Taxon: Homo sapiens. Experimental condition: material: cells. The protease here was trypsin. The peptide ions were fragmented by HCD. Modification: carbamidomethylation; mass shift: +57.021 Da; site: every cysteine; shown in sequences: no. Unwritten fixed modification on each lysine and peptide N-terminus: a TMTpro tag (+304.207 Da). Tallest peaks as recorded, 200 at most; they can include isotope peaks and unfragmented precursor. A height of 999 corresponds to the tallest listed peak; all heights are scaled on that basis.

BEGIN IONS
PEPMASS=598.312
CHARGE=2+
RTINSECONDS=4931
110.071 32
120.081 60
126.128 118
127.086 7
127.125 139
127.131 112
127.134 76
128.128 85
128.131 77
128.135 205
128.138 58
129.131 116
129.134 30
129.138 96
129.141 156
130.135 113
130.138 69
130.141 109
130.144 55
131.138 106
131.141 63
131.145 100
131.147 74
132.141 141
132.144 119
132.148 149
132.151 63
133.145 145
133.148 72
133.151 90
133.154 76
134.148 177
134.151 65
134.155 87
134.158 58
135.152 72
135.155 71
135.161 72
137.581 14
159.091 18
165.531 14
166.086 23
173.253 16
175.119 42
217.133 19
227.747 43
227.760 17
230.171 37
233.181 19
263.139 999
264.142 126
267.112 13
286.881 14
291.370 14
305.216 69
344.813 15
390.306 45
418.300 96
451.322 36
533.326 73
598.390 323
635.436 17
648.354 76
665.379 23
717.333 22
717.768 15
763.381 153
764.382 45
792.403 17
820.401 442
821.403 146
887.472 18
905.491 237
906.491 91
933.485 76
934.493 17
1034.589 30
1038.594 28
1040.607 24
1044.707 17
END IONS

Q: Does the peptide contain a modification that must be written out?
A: None.

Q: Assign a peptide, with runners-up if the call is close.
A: LDDDGLPF (secure, 99%)

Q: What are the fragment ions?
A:
166.09  y1
263.14  y2
418.30  b1
533.33  b2
648.35  b3
763.38  b4
820.40  b5
933.49  b6
390.31  a1
792.40  a5
905.49  a6
120.08  imm F
305.22  tag ion
126.13  reporter
127.13  reporter
127.13  reporter
127.13  reporter
128.13  reporter
128.13  reporter
128.14  reporter
128.14  reporter
129.13  reporter
129.13  reporter
129.14  reporter
129.14  reporter
130.14  reporter
130.14  reporter
130.14  reporter
130.14  reporter
131.14  reporter
131.14  reporter
131.15  reporter
131.15  reporter
132.14  reporter
132.14  reporter
132.15  reporter
132.15  reporter
133.15  reporter
133.15  reporter
133.15  reporter
133.15  reporter
134.15  reporter
134.15  reporter
134.16  reporter
134.16  reporter
135.15  reporter
135.16  reporter
135.16  reporter
264.14  y2 M+1
764.38  b4 M+1
821.40  b5 M+1
906.49  a6 M+1
934.49  b6 M+1

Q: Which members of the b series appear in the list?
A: b1, b2, b3, b4, b5 and b6.

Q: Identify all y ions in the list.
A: y1 and y2.

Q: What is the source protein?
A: DNA-directed RNA polymerase I subunit RPA2 (POLR1B, Q9H9Y6), residues 807 to 814 (shared; other genes: 1).

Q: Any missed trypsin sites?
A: It has none.